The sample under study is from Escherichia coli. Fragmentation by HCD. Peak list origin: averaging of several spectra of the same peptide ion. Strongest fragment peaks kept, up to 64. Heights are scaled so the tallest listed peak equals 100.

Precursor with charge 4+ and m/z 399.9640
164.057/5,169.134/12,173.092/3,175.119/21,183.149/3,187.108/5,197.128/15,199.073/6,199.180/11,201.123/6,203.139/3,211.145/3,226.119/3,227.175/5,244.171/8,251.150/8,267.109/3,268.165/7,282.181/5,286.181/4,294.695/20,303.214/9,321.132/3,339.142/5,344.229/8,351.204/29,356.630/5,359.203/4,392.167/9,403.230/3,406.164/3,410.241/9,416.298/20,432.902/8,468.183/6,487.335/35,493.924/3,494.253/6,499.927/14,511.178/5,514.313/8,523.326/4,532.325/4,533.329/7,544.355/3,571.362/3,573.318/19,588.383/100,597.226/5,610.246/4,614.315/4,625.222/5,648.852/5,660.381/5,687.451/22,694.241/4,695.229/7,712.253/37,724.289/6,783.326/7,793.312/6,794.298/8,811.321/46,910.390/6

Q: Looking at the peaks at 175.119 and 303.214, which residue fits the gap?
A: Spacing 128.095 -> lysine (K), residue mass 128.095.

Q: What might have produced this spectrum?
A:
#1 VSNHEEDVVTALKR, probability 0.99

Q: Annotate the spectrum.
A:
internal TA 173.092
y1 175.119
b2 187.108
internal VT 201.123
y4²⁺ 244.171
internal HE 267.109
internal TAL-H2O 268.165
internal TAL 286.181
y5²⁺ 294.695
y2 303.214
internal SNH-H2O 321.132
internal SNH 339.142
y6²⁺ 344.229
b7²⁺ 406.164
y3 416.298
y11³⁺ 432.902
internal SNHE 468.183
y4 487.335
y13³⁺ 499.927
internal HEED 511.178
y5 588.383
y11²⁺ 648.852
y6 687.451
a7 783.326
b7-H2O 793.312
b7-NH3 794.298
b7 811.321
b8 910.390

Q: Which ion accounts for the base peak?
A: It is y5 at m/z 588.383: the last 5 residues (TALKR), charge 1+.

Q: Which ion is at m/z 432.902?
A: m/z: 432.902 | Ion: y11³⁺ | Description: the last 11 residues (HEEDVVTALKR), charge 3+

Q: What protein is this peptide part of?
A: Nitrate/nitrite response regulator protein NarL (narL, P0AF28), residues 88 to 101.

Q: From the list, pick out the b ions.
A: b2, b7 and b8.